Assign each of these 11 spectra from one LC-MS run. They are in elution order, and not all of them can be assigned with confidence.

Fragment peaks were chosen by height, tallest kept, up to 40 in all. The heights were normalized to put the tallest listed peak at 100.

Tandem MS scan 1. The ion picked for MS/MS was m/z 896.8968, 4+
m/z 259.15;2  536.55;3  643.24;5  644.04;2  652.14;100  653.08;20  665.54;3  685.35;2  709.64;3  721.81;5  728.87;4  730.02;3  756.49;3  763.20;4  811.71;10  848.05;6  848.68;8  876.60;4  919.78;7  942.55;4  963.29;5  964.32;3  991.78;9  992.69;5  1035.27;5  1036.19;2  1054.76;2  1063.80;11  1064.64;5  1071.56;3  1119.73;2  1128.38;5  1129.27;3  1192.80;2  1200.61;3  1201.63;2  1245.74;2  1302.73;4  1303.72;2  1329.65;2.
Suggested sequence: GPPRNYAGEEEEEGSGSSEGFDPPATDRQFSGAR as its M+1 isotope (moderate, 80%) or GPPRNYAGEEEEEGSGSSEGFDPPATDRQ[Deamidated]FSGAR (very low, 10%)
The extra dalton could be deamidation or an isotope peak.
Peak annotations (best match):
b10++: 536.55
y12++: 652.14
b6: 685.35
b7: 756.49
y15++: 811.71
y17++: 919.78
b9: 942.55
y18++: 963.29
y19++: 991.78
y20++: 1035.27
y21++: 1063.80
b10: 1071.56
y22++: 1128.38
y23++: 1192.80
b11: 1200.61
b11 isotope: 1201.63
y12: 1302.73
y12 isotope: 1303.72
b12: 1329.65

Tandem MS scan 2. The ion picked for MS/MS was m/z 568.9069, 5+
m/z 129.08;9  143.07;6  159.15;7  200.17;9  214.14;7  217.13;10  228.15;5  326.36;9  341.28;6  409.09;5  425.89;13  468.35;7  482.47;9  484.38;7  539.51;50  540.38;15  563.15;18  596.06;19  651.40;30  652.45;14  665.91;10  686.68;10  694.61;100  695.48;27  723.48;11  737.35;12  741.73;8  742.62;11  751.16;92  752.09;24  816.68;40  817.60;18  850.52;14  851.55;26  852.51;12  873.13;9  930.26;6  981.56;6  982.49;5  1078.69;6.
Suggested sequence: QISRPSAAGINLMIGSTRYGDGPRPPK as its M+1 isotope (high, 90%)
Formula: C122H203N39O37S; Explained intensity: 66%; Backbone bonds with an ion: 8 of 26
Peak annotations:
y1-H2O: 129.08
a2: 214.14
y6++ or b6-H2O++: 326.36
y3: 341.28
b4-NH3: 468.35
b11-H2O++: 539.51
y6: 651.40
y6 isotope: 652.45
y12++: 665.91
y13++: 694.61
b7-NH3: 723.48
y14++: 751.16
y15++: 816.68
b9-H2O: 850.52
b9-NH3: 851.55
b9-NH3 isotope: 852.51
y16++: 873.13
y17++: 930.26
b10: 981.56
b11-NH3: 1078.69

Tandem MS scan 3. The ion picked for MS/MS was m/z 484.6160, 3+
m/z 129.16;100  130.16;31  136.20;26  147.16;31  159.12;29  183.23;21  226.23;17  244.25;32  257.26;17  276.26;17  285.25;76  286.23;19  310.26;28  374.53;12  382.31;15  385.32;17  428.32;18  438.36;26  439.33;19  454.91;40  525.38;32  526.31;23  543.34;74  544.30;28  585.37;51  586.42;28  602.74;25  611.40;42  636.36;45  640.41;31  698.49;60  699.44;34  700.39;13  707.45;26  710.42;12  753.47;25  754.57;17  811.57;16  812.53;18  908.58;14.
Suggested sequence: KDAIDPLLFKYK as its M+1 isotope (very high, 99%)
Formula: C70H111N15O18; Explained intensity: 57%; Backbone bonds with an ion: 9 of 11
Peak annotations:
y1-H2O: 129.16
imm(Y): 136.20
y1: 147.16
b2-H2O: 226.23
b2: 244.25
y2: 310.26
b4: 428.32
y3: 438.36
y7++: 454.91
b5-H2O: 525.38
b5: 543.34
b5 isotope: 544.30
y4: 585.37
b6: 640.41
y5: 698.49
y5 isotope: 699.44
b7: 753.47
y6: 811.57
y7: 908.58

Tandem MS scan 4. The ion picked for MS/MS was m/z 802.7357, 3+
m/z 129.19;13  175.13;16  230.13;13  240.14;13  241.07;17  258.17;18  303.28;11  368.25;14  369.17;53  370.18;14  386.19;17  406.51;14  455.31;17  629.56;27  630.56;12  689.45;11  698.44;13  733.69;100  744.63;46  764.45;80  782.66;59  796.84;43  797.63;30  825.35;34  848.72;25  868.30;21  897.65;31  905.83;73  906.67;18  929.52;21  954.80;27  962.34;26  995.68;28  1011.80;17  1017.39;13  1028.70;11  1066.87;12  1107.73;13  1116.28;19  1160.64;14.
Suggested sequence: QEQINTEPLEDTVLS[Phospho]PTKKR (high, 95%)
Formula: C99H169N28O39P; Precursor mass error: +0.6 ppm; Explained intensity: 66%; Backbone bonds with an ion: 9 of 19
Peak annotations:
y1: 175.13
a2: 230.13
b2-H2O: 240.14
b2-NH3: 241.07
b2: 258.17
y2: 303.28
b3-H2O: 368.25
b3-NH3: 369.17
b3-NH3 isotope: 370.18
b3: 386.19
y7-H3PO4++: 406.51
y7++: 455.31
y5: 629.56
y5 isotope: 630.56
y6-H3PO4: 698.44
y13-H3PO4++ or y12++: 733.69
y13++: 782.66
parent-H2O+++: 796.84
b7-H2O: 825.35
y15-H3PO4++: 848.72
y15++: 897.65
y16-H3PO4++: 905.83
y16++: 954.80
y17-H3PO4++: 962.34
b19-H2O++: 1107.73

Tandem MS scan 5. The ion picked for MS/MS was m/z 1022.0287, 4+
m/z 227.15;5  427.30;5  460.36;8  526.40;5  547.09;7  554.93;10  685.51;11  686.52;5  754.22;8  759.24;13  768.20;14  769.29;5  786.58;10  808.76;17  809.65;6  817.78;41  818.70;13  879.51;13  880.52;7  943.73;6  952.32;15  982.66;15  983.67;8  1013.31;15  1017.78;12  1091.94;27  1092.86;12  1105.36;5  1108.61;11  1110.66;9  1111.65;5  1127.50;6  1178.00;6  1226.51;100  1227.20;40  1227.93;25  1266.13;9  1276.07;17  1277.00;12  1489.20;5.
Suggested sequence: SRTNM[Oxidation]SSVKTPETVVPTAPELQISTSTDQPVTPKPTSR as its M+1 isotope (high, 85%)
Formula: C172H291N49O63S; Explained intensity: 62%; Backbone bonds with an ion: 12 of 37
Peak annotations:
b2-NH3: 227.15
y4: 460.36
b10++: 554.93
y6: 685.51
y6 isotope: 686.52
b14++: 768.20
y7: 786.58
b15++ or y23+++: 817.78
b8: 879.51
b8 isotope: 880.52
b18++: 952.32
y9: 982.66
y9 isotope: 983.67
y20++: 1091.94
b10: 1108.61
y10: 1110.66
y10 isotope: 1111.65
y21++: 1127.50
y22++: 1178.00
y23++: 1226.51
y24++: 1276.07
y28++: 1489.20

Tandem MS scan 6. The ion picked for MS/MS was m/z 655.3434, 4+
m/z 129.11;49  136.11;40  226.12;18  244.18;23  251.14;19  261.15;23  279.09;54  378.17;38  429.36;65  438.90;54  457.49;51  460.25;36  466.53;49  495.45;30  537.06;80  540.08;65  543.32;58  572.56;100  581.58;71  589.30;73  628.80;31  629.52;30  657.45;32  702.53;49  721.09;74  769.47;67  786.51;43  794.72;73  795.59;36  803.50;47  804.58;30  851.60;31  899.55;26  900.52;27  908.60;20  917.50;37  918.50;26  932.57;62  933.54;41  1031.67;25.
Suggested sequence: KAQEEEAKVNEIAFINTLEAQNK as its M+1 isotope (very high, 98%)
Formula: C113H185N31O40; Explained intensity: 38%; Backbone bonds with an ion: 10 of 22
Peak annotations:
y1-H2O: 129.11
y2-NH3: 244.18
y2: 261.15
b4 or b12+++: 457.49
y4: 460.25
y5: 589.30
b11++: 628.80
y6: 702.53
b13++: 721.09
b7: 786.51
b14++: 794.72
y7: 803.50
y7 isotope: 804.58
y8-NH3: 900.52
y8: 917.50
y8 isotope: 918.50

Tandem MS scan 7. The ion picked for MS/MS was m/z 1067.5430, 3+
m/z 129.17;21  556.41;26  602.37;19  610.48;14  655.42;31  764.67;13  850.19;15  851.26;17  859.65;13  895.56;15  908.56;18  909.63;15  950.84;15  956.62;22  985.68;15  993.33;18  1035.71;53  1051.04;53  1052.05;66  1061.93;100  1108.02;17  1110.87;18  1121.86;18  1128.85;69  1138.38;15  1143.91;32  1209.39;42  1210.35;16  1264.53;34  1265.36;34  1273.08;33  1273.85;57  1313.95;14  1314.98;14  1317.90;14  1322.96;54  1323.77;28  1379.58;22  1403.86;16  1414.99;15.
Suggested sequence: KENALVQMADANQAQLAMNHLSGQRLYGK as its M+1 isotope (high, 85%)
Formula: C135H223N43O43S2; Explained intensity: 38%; Backbone bonds with an ion: 11 of 28
Peak annotations:
y1-H2O: 129.17
b5: 556.41
b6: 655.42
y6: 764.67
y8: 908.56
b9: 985.68
y19++: 1051.04
y20++: 1108.02
y21++: 1143.91
y22++: 1209.39
y23++: 1273.08
y24-H2O++: 1313.95
y24++: 1322.96
y25++: 1379.58
y12: 1403.86
y26++: 1414.99

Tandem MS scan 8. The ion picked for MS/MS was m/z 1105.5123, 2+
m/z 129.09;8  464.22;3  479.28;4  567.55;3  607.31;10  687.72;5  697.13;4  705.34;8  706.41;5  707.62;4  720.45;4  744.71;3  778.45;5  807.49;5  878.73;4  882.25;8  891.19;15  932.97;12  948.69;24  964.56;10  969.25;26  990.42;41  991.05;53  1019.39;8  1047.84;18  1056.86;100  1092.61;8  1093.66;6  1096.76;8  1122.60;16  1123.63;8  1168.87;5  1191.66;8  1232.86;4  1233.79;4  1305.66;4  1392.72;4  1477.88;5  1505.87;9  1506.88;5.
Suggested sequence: GSYRGGSISVQVNSIKFDS[Phospho]E (high, 95%)
Formula: C91H145N26O36P; Precursor mass error: +2.2 ppm; Explained intensity: 54%; Backbone bonds with an ion: 10 of 19
Peak annotations:
b4: 464.22
y4-H3PO4: 479.28
y5-H3PO4: 607.31
b14++: 697.13
y5: 705.34
y6-H3PO4: 720.45
b8: 778.45
y7-H3PO4: 807.49
b17-H2O++: 882.25
b17++: 891.19
b18++: 948.69
b10: 964.56
y8: 1019.39
parent-H3PO4++: 1056.86
b11: 1092.61
b11 isotope: 1093.66
parent-H2O++: 1096.76
b12: 1191.66
b13: 1305.66
b14: 1392.72
a15: 1477.88
b15: 1505.87
b15 isotope: 1506.88

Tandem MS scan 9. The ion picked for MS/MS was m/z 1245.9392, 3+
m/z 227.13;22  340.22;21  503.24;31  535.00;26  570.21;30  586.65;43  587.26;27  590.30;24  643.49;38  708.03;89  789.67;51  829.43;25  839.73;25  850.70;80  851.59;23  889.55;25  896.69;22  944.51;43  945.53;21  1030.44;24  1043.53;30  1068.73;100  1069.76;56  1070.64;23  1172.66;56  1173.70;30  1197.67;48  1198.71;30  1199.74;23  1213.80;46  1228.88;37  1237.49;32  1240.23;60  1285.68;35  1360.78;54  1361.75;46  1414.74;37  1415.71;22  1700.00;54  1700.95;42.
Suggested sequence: SRGSDSPAADVEIEYVTEEPEIYEPNFIFFKR as its M+1 isotope (high, 90%)
Formula: C169H248N40O56; Explained intensity: 73%; Backbone bonds with an ion: 15 of 31
Peak annotations:
b2-NH3: 227.13
b5: 503.24
y8++: 535.00
b6: 590.30
b13++: 643.49
b14++: 708.03
b15++: 789.67
b9: 829.43
y13++: 850.70
b17++: 889.55
b10: 944.51
b10 isotope: 945.53
y16++: 1030.44
b11: 1043.53
y8: 1068.73
y8 isotope: 1069.76
b12: 1172.66
b12 isotope: 1173.70
y9: 1197.67
y9 isotope: 1198.71
b13: 1285.68
y10: 1360.78
y10 isotope: 1361.75
b14: 1414.74
b14 isotope: 1415.71
y13: 1700.00
y13 isotope: 1700.95

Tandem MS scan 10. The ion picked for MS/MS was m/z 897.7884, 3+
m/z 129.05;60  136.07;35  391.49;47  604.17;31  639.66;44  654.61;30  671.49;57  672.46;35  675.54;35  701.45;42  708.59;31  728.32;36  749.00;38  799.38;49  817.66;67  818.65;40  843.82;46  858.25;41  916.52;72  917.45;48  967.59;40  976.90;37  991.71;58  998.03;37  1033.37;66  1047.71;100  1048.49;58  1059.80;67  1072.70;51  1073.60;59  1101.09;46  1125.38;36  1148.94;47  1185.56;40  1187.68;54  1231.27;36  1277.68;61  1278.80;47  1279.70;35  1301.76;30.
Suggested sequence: RLAFAEEVMDDILDSADQPLTGRK as its M+1 isotope (high, 90%)
Formula: C115H188N32O40S; Explained intensity: 30%; Backbone bonds with an ion: 6 of 23
Peak annotations:
b11++: 639.66
y6-NH3: 654.61
y6: 671.49
b8: 916.52
b8 isotope: 917.45
b9: 1047.71
y10: 1072.70
y11: 1187.68
b11: 1277.68
b11 isotope: 1278.80

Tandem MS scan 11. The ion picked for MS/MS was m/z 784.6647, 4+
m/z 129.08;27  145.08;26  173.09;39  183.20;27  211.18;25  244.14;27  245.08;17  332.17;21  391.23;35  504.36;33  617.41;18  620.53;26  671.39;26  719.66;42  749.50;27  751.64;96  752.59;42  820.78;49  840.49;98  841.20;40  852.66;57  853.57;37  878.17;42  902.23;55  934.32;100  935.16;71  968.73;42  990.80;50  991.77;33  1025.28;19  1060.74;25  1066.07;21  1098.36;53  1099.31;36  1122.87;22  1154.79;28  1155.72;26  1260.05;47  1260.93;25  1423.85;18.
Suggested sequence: TAAFLLPILSQIYSDGPGEALRAM[Oxidation]KENGR as its M+1 isotope (high, 90%)
Formula: C138H224N38O43S; Explained intensity: 51%; Backbone bonds with an ion: 12 of 28
Peak annotations:
a2: 145.08
b2: 173.09
b3: 244.14
b4: 391.23
b5: 504.36
b6: 617.41
y14++: 751.64
y23+++: 840.49
y16++: 852.66
y24+++: 878.17
y17++: 934.32
b27+++: 968.73
y18++: 990.80
y20++: 1098.36
y21++: 1154.79
y23++: 1260.05

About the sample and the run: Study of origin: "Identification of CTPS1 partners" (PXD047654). The origin of the sample is Homo sapiens. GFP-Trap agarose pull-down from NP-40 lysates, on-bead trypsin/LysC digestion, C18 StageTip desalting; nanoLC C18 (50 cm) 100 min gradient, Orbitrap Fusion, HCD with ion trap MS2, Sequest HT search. The sample: strain: HEK293T; material: cells; extract: GFP-Trap immunoprecipitate, on-bead tryptic digest. The digesting enzyme was trypsin. Instrument: Orbitrap Fusion, HCD. MS2 resolution: low (0.5 m/z tolerance).